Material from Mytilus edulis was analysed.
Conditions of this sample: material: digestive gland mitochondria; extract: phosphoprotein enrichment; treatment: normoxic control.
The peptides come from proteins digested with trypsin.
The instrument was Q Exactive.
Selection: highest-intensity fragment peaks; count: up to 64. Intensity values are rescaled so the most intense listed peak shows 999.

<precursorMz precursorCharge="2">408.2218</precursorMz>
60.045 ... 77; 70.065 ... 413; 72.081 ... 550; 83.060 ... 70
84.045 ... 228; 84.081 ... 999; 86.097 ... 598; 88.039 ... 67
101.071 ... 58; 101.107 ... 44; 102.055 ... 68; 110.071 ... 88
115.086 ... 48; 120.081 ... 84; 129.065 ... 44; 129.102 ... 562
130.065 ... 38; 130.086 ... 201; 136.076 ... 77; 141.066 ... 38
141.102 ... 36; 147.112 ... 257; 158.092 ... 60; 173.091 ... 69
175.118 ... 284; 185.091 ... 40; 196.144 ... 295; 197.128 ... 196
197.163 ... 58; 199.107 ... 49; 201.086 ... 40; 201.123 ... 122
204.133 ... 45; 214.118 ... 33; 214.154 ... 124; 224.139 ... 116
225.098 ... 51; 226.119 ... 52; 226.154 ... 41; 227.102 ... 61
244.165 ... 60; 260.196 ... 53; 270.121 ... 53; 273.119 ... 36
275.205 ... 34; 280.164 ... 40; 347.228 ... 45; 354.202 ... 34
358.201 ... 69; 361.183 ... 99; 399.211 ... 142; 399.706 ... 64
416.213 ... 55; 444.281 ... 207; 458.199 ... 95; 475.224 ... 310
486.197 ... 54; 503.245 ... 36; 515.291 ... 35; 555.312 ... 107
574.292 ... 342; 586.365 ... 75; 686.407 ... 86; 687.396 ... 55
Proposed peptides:
* QLVNADR, 0.95
Elemental formula: C33H58N12O12
Precursor error: -0.8 ppm
Observed mass: 814.429 Da
Residues whose order the peaks leave open: Q1-L2, A5-D6
Annotation: 72.081: immonium V, 84.045: immonium Q-NH3, 86.097: immonium L/I, 88.039: immonium D, 101.071: a1, 158.092: y1-NH3, 175.118: y1, 214.154: a2, 224.139: b2-H2O, 273.119: y2-NH3, 361.183: y3, 399.211: parent-H2O(2+), 399.706: parent-NH3(2+), 458.199: y4-NH3, 475.224: y4, 574.292: y5